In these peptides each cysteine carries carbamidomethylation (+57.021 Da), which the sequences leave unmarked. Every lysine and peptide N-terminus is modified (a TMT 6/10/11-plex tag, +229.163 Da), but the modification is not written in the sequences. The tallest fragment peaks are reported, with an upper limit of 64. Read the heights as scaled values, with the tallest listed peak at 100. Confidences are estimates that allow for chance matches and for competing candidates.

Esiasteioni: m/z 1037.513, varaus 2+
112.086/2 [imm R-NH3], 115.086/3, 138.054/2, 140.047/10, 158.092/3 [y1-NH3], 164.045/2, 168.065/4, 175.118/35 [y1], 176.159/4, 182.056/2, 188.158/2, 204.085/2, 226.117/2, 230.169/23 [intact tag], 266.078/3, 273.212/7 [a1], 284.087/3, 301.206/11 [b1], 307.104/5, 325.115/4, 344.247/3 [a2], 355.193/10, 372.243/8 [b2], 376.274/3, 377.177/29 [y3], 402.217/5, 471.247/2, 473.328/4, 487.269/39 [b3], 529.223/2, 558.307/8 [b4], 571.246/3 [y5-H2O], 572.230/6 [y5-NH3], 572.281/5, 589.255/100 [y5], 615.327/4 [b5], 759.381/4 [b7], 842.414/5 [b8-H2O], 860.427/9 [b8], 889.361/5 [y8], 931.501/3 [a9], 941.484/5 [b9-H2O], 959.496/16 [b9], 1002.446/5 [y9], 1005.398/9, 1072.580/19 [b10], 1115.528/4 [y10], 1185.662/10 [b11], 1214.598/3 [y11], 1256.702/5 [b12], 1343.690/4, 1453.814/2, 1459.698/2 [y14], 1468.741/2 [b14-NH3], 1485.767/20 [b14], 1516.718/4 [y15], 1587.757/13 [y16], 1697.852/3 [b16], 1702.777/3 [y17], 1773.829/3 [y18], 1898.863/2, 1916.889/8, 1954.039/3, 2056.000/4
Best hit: AADAGGSTVIIANDPDSDR
Certainty: confident, 99%
Modifications: only the fixed ones
Molecular formula: C82[13C]4H141N24[15N]O34
Calculated monoisotopic mass: 2073.0177 Da
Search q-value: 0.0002
Protein match: Phosphoglucomutase-2 (NEMVEDRAFT_v1g163252, A7RVP4)
Location: 305-323
Organism: Nematostella vectensis

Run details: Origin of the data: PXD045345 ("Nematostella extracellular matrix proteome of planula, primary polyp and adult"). Organism of origin: Nematostella vectensis. Conditions of this sample: material: decellularized mesoglea (extracellular matrix). Digestion: trypsin. Source instrument: Q Exactive.